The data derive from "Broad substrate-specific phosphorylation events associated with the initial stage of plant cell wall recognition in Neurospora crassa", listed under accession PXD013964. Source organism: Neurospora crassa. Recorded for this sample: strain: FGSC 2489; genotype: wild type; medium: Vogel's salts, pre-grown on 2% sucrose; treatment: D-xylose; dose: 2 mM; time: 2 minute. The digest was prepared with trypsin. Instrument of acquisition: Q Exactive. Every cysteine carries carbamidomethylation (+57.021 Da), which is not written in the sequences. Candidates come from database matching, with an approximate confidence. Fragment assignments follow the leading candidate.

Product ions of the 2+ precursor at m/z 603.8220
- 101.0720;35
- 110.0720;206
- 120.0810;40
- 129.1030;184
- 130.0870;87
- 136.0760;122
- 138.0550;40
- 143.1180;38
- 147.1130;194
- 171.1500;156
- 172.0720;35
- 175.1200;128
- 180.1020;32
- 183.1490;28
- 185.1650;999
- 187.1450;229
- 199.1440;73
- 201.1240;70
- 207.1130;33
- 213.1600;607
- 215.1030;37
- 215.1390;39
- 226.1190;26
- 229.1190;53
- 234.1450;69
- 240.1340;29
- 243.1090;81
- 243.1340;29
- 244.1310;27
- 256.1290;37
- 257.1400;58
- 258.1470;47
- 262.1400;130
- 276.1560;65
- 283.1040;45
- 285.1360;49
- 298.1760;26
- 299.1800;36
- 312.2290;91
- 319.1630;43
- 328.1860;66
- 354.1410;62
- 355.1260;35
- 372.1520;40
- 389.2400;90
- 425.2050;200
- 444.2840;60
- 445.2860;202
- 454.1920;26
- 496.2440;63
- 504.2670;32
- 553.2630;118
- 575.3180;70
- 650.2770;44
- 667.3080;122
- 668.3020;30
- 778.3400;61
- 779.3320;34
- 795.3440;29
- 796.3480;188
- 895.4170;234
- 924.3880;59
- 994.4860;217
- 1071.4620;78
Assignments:
  129.1030 y1-H2O
  130.0870 y1-NH3
  136.0760 imm Y
  147.1130 y1
  171.1500 internal-VV-CO
  172.0720 internal-NG
  185.1650 a2
  199.1440 internal-VV
  201.1240 internal-VE-CO
  213.1600 b2
  229.1190 internal-VE
  243.1090 internal-NGA
  244.1310 y2-H2O
  262.1400 y2
  312.2290 b3
  328.1860 internal-VVE
  372.1520 internal-ENGA
  425.2050 y3
  496.2440 y4
  553.2630 y5
  650.2770 y6-NH3
  667.3080 y6
  778.3400 y7-H2O
  796.3480 y7
  895.4170 y8
  994.4860 y9
Shortlist:
#1 VIVVENGAYDK [very high, 99%]
Chemical formula: C54H87N13O18
Theoretical neutral mass: 1205.6292 Da
Precursor mass error: +0.2 ppm
Backbone bonds with an ion: 9 of 10
Source protein: Probable electron transfer flavoprotein subunit alpha (NCU08004, Q7RVY2)
Protein positions: 90-100
Taxon: Neurospora crassa
Observed mass: 1205.629 Da
Residues the ladder does not order: V1-I2